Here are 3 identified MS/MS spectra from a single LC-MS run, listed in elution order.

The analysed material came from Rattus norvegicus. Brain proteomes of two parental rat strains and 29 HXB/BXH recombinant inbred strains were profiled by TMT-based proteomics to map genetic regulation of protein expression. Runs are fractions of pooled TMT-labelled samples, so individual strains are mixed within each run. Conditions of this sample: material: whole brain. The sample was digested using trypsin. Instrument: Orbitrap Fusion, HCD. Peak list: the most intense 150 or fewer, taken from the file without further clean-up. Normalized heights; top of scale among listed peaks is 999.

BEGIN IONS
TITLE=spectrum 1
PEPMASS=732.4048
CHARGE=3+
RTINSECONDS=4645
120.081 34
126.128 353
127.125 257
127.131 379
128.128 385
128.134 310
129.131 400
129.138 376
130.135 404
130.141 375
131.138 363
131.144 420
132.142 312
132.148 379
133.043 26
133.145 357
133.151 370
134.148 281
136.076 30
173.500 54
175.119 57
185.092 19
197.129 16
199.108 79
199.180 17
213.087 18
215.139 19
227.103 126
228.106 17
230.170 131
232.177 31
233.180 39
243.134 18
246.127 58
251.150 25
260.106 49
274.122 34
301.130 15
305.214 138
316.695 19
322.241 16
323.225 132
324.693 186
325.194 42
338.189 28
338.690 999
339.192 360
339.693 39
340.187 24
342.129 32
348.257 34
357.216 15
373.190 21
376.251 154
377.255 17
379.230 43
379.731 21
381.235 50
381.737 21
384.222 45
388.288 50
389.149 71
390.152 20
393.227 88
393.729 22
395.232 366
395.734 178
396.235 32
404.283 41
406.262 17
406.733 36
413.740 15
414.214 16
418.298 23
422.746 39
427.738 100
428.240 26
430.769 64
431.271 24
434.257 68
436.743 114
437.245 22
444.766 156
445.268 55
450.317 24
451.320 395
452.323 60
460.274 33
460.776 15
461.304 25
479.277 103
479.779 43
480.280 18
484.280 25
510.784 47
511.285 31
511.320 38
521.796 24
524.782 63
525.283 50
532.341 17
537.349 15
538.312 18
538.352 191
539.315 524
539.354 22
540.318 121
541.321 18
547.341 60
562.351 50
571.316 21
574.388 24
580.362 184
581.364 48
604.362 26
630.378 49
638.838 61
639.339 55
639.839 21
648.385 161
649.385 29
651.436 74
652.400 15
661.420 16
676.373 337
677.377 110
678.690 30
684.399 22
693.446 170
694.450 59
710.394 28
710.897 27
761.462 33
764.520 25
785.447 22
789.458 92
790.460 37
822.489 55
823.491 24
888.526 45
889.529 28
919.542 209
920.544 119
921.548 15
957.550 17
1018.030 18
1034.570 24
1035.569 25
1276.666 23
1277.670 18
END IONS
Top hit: [TMTpro]-AYHLVC[Carbamidomethyl]LDPELEK[TMTpro]
Confidence: confident, 99%
Backbone bonds with an ion: 12 of 12 | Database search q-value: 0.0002
Peak assignments: reporter at 126.128 | reporter at 127.125 | reporter at 127.131 | reporter at 128.128 | reporter at 128.134 | reporter at 129.131 | reporter at 129.138 | reporter at 130.135 | reporter at 130.141 | reporter at 131.138 | reporter at 131.144 | reporter at 132.142 | reporter at 132.148 | immonium C(cam) at 133.043 | reporter at 133.145 | reporter at 133.151 | reporter at 134.148 | immonium Y at 136.076 | internal-DP-CO at 185.092 | internal-PE-CO at 199.108 | internal-DP at 213.087 | internal-EL-CO at 215.139 | internal-PE at 227.103 | internal-PE isotope at 228.106 | internal-EL at 243.134 | internal-C[Carbamidomethyl]L-CO at 246.127 | internal-HL at 251.150 | internal-VC[Carbamidomethyl] at 260.106 | internal-C[Carbamidomethyl]L at 274.122 | internal-YH at 301.130 | whole tag at 305.214 | b3^2 at 338.690 | b3^2 isotope at 339.192 | b3^2 2nd isotope at 339.693 | internal-PEL at 340.187 | internal-DPE at 342.129 | a1 at 348.257 | internal-LVC[Carbamidomethyl] at 373.190 | b1 at 376.251 | b1 isotope at 377.255 | internal-C[Carbamidomethyl]LD at 389.149 | internal-C[Carbamidomethyl]LD isotope at 390.152 | b4^2 at 395.232 | b4^2 isotope at 395.734 | b4^2 2nd isotope at 396.235 | internal-YHL at 414.214 | b5^2 at 444.766 | b5^2 isotope at 445.268 | y1 at 451.320 | y1 isotope at 452.323 | y5^2 at 460.274 | y5^2 isotope at 460.776 | a2 at 511.320 | b6^2 at 524.782 | b6^2 isotope at 525.283 | b2 at 539.315 | b2 isotope at 540.318 | b2 2nd isotope at 541.321 | y2-H2O at 562.351 | y2 at 580.362 | y2 isotope at 581.364 | b8^2 at 638.838 | b8^2 isotope at 639.339 | b8^2 2nd isotope at 639.839 | b3 at 676.373 | b3 isotope at 677.377 | y3 at 693.446 | y3 isotope at 694.450 | a4 at 761.462 | b4 at 789.458 | b4 isotope at 790.460 | y4 at 822.489 | y4 isotope at 823.491 | b5 at 888.526 | b5 isotope at 889.529 | y5 at 919.542 | y5 isotope at 920.544 | y5 2nd isotope at 921.548 | y6 at 1034.570 | y6 isotope at 1035.569 | b8 at 1276.666 | b8 isotope at 1277.670

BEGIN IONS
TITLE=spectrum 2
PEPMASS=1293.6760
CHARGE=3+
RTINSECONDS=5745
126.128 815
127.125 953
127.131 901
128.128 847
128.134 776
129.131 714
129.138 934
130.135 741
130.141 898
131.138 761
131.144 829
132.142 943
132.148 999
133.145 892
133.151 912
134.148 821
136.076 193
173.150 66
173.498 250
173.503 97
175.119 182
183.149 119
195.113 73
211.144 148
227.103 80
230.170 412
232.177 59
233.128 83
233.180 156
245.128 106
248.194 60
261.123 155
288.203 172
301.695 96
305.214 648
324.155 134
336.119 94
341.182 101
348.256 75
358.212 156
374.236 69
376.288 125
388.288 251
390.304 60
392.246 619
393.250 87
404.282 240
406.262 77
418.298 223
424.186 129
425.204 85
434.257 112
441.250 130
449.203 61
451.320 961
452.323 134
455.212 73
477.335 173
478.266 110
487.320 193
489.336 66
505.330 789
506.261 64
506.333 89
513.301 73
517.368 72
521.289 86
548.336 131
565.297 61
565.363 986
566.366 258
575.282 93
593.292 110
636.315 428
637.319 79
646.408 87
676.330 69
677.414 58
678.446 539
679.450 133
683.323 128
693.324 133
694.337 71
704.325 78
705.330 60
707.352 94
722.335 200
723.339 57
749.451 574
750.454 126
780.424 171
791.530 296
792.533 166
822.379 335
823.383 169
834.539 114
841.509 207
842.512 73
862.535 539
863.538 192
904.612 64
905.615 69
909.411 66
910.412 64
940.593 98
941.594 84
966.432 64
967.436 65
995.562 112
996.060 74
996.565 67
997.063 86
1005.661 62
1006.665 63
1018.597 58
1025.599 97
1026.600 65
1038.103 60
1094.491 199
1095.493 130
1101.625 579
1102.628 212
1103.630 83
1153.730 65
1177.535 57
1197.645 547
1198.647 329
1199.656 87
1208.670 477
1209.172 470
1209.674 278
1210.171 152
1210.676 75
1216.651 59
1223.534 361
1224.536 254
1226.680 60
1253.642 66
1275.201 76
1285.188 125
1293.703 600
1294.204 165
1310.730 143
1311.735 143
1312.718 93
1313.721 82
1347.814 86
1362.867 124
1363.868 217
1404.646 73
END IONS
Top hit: [TMTpro]-SLPFIYGDIPPEM[Oxidation]VSEPLEDLDPYYINK[TMTpro]
Confidence: probable, 90%
Backbone bonds with an ion: 13 of 27 | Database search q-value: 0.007
Peak assignments: reporter at 126.128 | reporter at 127.125 | reporter at 127.131 | reporter at 128.128 | reporter at 128.134 | reporter at 129.131 | reporter at 129.138 | reporter at 130.135 | reporter at 130.141 | reporter at 131.138 | reporter at 131.144 | reporter at 132.142 | reporter at 132.148 | reporter at 133.145 | reporter at 133.151 | reporter at 134.148 | immonium Y at 136.076 | internal-LP-CO at 183.149 | internal-PP at 195.113 | internal-LP at 211.144 | internal-PE at 227.103 | internal-PY-CO at 233.128 | internal-PF at 245.128 | internal-PY at 261.123 | whole tag at 305.214 | internal-PPE at 324.155 | internal-YGD at 336.119 | internal-LPF at 358.212 | b1 at 392.246 | b1 isotope at 393.250 | internal-PYY at 424.186 | internal-IYGD at 449.203 | y1 at 451.320 | y1 isotope at 452.323 | internal-PLED at 455.212 | a2 at 477.335 | b2-H2O at 487.320 | b2 at 505.330 | b2 isotope at 506.333 | y2-NH3 at 548.336 | y2 at 565.363 | y2 isotope at 566.366 | y3 at 678.446 | y3 isotope at 679.450 | internal-PLEDLD at 683.323 | internal-PFIYGD at 693.324 | b4 at 749.451 | b4 isotope at 750.454 | a5 at 834.539 | y4 at 841.509 | y4 isotope at 842.512 | b5 at 862.535 | b5 isotope at 863.538 | b6 at 1025.599 | b6 isotope at 1026.600 | y6 at 1101.625 | y6 isotope at 1102.628 | y6 2nd isotope at 1103.630 | b8 at 1197.645 | b8 isotope at 1198.647 | b8 2nd isotope at 1199.656 | y7 at 1216.651 | b9 at 1310.730 | y8-H2O at 1311.735 | y8-NH3 at 1312.718 | y8-NH3 isotope at 1313.721

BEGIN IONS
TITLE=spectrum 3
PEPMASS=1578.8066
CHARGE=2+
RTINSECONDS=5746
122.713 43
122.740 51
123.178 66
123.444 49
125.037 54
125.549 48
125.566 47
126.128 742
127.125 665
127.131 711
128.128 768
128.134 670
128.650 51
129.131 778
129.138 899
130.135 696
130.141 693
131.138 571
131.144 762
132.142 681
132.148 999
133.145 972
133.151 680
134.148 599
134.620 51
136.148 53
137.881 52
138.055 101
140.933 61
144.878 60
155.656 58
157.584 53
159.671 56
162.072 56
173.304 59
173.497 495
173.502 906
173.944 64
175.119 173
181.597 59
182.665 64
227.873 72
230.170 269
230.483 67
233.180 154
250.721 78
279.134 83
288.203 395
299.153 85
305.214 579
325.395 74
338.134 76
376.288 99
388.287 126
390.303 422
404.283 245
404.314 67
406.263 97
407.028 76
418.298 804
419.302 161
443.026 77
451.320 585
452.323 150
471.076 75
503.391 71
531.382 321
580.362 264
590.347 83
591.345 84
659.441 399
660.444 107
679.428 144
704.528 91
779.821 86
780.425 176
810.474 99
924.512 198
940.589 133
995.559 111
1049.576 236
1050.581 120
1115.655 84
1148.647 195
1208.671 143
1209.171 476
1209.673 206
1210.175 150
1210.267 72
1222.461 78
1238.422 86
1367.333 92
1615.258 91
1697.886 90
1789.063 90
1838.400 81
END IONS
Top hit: [TMTpro]-ILQSSSEVGYDAM[Oxidation]LGDFVNMVEK[TMTpro]
Confidence: probable, 90%
Backbone bonds with an ion: 10 of 22 | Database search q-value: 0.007
Peak assignments: reporter at 126.128 | reporter at 127.125 | reporter at 127.131 | reporter at 128.128 | reporter at 128.134 | reporter at 129.131 | reporter at 129.138 | reporter at 130.135 | reporter at 130.141 | reporter at 131.138 | reporter at 131.144 | reporter at 132.142 | reporter at 132.148 | reporter at 133.145 | reporter at 133.151 | reporter at 134.148 | whole tag at 305.214 | a1 at 390.303 | b1 at 418.298 | b1 isotope at 419.302 | y1 at 451.320 | y1 isotope at 452.323 | a2 at 503.391 | b2 at 531.382 | y2 at 580.362 | b3 at 659.441 | b3 isotope at 660.444 | y3 at 679.428 | y4 at 810.474 | y5 at 924.512 | b7 at 1049.576 | b7 isotope at 1050.581 | b8 at 1148.647